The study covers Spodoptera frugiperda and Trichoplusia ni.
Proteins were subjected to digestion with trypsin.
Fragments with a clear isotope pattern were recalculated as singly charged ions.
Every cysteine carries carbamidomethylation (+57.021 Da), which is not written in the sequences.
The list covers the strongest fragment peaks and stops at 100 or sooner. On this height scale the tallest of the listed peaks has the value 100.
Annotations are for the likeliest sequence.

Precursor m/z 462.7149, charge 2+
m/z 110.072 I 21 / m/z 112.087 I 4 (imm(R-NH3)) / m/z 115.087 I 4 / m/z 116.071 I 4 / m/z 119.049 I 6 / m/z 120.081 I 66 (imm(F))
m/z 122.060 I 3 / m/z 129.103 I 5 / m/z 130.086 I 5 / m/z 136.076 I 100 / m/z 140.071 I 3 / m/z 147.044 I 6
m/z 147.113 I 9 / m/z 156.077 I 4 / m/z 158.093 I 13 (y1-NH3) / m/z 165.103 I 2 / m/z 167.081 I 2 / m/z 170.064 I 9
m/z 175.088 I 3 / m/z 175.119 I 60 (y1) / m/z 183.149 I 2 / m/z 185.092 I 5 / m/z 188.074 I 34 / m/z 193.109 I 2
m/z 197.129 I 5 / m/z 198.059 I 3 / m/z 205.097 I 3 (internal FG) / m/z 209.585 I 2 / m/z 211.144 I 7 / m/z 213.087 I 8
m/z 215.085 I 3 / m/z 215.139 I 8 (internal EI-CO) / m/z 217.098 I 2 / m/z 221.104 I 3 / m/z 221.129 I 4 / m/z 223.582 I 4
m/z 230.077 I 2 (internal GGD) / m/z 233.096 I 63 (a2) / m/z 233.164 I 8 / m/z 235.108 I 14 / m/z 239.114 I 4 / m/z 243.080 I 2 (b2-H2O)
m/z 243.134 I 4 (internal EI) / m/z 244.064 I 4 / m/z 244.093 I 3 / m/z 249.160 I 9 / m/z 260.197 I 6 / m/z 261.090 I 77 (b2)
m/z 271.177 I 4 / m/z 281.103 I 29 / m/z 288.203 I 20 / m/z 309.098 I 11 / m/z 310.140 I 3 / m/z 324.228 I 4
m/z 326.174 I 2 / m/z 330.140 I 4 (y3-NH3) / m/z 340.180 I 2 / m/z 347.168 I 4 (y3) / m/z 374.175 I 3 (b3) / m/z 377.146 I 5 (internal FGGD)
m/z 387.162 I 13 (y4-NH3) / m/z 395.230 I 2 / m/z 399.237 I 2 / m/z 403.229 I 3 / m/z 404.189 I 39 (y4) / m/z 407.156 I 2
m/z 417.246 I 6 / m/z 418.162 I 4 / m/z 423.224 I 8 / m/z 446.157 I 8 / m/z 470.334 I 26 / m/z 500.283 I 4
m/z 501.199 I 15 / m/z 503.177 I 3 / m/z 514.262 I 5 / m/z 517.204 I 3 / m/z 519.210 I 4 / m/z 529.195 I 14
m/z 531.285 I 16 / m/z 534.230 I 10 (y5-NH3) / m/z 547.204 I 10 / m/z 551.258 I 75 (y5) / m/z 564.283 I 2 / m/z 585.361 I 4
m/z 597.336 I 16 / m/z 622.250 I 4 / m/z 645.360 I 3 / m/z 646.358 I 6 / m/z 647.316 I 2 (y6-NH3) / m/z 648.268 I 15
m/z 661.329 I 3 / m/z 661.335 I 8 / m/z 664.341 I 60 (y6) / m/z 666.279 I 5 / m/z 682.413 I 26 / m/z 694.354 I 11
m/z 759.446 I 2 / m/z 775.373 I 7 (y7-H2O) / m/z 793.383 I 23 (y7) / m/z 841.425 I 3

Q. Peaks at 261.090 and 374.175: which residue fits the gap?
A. Spacing 113.085 -> leucine or isoleucine (L/I), residue mass 113.084.

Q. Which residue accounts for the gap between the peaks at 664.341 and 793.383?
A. It works out to 129.042, which fits glutamate (E) (residue mass 129.043).

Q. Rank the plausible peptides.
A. MEIFGGDR [confident]

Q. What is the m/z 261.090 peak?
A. What appears at m/z 261.090 is b2, namely the first 2 residues (ME), charge 1+.

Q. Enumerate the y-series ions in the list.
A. y1, y3, y4, y5, y6 and y7.

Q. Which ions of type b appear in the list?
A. b2 and b3.